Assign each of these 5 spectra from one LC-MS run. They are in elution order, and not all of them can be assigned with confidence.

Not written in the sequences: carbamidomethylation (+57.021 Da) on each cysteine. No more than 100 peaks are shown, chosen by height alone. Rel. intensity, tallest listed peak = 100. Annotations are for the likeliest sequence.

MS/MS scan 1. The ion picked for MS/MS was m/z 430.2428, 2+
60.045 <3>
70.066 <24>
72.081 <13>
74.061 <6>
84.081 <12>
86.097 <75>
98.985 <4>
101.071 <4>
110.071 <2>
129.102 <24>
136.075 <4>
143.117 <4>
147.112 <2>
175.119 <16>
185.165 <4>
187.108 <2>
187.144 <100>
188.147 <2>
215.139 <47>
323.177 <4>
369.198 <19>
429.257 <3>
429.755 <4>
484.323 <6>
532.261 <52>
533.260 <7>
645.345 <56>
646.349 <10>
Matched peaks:
74.061	a1
86.097	Imm-L/I
110.071	Imm-H
136.075	Imm-Y
175.119	y1
187.144	a2
188.147	a2 M+1
215.139	b2
323.177	y5++
369.198	y3
532.261	y4
533.260	y4 M+1
645.345	y5
646.349	y5 M+1
Suggested sequence: TLIYGHR (prob. 65%) / something else (prob. 35%)

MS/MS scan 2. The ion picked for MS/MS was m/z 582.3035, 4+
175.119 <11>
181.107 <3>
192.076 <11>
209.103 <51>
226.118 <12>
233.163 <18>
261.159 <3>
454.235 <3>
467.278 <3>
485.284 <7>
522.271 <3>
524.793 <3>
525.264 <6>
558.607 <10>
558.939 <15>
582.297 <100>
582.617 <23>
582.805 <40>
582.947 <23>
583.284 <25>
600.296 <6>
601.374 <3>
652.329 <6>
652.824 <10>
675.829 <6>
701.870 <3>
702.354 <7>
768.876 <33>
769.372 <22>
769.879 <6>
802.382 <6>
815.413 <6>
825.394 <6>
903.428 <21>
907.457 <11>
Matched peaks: none
Suggested sequence: unknown

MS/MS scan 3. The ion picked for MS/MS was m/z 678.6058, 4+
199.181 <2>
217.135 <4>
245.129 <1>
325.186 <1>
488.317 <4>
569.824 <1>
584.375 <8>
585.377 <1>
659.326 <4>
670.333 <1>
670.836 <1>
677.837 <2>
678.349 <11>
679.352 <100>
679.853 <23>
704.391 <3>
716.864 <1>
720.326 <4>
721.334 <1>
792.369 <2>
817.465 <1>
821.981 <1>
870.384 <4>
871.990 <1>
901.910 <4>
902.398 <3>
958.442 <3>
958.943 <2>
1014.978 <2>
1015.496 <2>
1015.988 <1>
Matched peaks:
325.186	internal-PNL
584.375	y5
585.377	y5 M+1
720.326	b6
721.334	b6 M+1
901.910	b15++
958.442	b16++
958.943	b16++ M+1
1014.978	b17++
Suggested sequence: YRVDGEYSGEVFREDLLVPNLLK (prob. 60%) / something else (prob. 40%)

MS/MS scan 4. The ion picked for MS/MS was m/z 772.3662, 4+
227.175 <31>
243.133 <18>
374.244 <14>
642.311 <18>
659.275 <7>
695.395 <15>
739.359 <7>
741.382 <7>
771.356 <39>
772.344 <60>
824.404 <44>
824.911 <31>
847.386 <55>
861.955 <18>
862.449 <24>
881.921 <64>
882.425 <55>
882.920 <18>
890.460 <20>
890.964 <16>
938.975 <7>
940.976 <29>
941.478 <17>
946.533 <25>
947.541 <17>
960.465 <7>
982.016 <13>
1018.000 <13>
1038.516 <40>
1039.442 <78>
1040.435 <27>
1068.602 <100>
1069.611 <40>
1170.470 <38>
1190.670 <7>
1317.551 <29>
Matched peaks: none
Suggested sequence: no reliable match

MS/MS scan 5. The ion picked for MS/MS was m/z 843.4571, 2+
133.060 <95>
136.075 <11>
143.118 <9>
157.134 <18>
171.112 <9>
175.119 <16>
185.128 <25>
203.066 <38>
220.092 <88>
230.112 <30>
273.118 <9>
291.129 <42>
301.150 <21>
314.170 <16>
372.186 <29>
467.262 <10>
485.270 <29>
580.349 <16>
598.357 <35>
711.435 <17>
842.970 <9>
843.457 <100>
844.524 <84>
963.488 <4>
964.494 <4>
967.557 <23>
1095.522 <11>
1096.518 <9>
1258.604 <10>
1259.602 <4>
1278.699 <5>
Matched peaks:
133.060	y1
143.118	internal-VA-CO
157.134	internal-AL-CO
171.112	internal-VA
185.128	internal-AL
203.066	y2-NH3
220.092	y2
230.112	b2
273.118	y3-H2O
291.129	y3
301.150	b3
372.186	b4
467.262	b5-H2O
485.270	b5
580.349	b6-H2O
598.357	b6
711.435	b7
843.457	prec++
967.557	b9
1278.699	b12-H2O
Suggested sequence: TQAALLLQQLESVASN (prob. 99%)
Share of listed intensity explained: 78% | Bonds covered: 10 of 15 | Protein: DNA-binding response regulator (PP_1635, Q88MD8) | Organism: Pseudomonas putida | Order not shown by the fragments: T1-Q2, L10-V13

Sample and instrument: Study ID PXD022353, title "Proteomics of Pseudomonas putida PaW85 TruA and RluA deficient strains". The material is from Pseudomonas putida KT2440. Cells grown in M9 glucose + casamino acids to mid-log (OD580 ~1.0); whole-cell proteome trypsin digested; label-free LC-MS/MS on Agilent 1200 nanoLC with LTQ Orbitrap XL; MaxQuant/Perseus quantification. Sample conditions: strain: PaW85 (KT2440 isogenic); material: whole cells; genotype: wild type; medium: M9 glucose + casamino acids; time: mid-log phase. Enzyme: trypsin. Tandem mass spectra were obtained on LTQ Orbitrap XL.